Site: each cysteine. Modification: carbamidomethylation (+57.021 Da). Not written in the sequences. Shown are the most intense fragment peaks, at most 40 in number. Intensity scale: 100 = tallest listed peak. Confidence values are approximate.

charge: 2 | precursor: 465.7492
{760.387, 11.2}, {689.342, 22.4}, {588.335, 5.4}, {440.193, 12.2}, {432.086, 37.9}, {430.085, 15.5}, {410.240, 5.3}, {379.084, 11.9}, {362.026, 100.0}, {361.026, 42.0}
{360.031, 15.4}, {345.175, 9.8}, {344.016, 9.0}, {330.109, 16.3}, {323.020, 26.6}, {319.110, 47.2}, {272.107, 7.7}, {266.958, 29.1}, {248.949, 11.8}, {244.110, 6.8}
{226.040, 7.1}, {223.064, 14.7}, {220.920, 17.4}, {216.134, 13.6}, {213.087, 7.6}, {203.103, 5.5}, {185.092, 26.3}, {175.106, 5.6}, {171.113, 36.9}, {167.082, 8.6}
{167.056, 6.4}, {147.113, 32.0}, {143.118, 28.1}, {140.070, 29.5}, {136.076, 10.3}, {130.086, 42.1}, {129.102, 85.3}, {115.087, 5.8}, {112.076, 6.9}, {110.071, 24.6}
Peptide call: VAAPTTGGEK
Certainty: highly likely
Chemical formula: C39H67N11O15
Theoretical neutral mass: 929.4818 Da
Error: +2.2 ppm
Matched intensity: 31%
Precursor neutral mass: 929.484 Da
Peak identities: y1-H2O 129.10, y1-NH3 130.09, a2 143.12, y1 147.11, b2 171.11, y7^2 345.18, y7 689.34, y8 760.39

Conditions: The digesting enzyme was trypsin. The mass spectrometer was Orbitrap Fusion. Note that fragments of known charge are reported as if singly charged.